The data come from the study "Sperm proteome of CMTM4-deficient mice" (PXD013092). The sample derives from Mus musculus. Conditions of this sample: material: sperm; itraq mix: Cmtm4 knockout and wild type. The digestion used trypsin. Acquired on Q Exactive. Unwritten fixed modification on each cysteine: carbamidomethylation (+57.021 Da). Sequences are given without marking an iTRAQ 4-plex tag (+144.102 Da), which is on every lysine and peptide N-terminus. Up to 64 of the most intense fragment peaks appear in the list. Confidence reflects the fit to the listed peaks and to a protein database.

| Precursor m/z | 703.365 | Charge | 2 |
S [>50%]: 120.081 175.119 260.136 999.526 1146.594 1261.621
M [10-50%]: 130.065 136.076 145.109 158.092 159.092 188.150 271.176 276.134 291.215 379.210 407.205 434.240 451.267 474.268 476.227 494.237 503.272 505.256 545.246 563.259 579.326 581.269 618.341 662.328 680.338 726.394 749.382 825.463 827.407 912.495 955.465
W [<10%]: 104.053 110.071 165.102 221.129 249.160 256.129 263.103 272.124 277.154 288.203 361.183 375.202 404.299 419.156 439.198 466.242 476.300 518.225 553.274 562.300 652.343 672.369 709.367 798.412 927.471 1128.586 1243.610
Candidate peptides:
1. DFSSVFQYLR - 0.99
Modified residues: only the fixed ones; Chemical formula: C63[13C]3H96N15[15N]O18; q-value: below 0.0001; Protein's organism: Mus musculus
Explained peaks: 120.081 is immonium F | 136.076 is immonium Y | 145.109 is cleaved tag | 158.092 is y1-NH3+ | 175.119 is y1+ | 249.160 is internal YL-CO | 260.136 is b1+ | 271.176 is y2-NH3+ | 276.134 is internal FQ | 277.154 is internal YL | 288.203 is y2+ | 375.202 is internal VFQ | 379.210 is a2+ | 407.205 is b2+ | 434.240 is y3-NH3+ | 439.198 is internal FQY | 451.267 is y3+ | 466.242 is a3+ | 476.227 is b3-H2O+ | 494.237 is b3+ | 553.274 is a4+ | 562.300 is y4-NH3+ | 563.259 is b4-H2O+ | 579.326 is y4+ | 581.269 is b4+ | 652.343 is a5+ | 662.328 is b5-H2O+ | 680.338 is b5+ | 709.367 is y5-NH3+ | 726.394 is y5+ | 825.463 is y6+ | 827.407 is b6+ | 912.495 is y7+ | 927.471 is a7+ | 955.465 is b7+ | 999.526 is y8+ | 1128.586 is y9-H2O+ | 1146.594 is y9+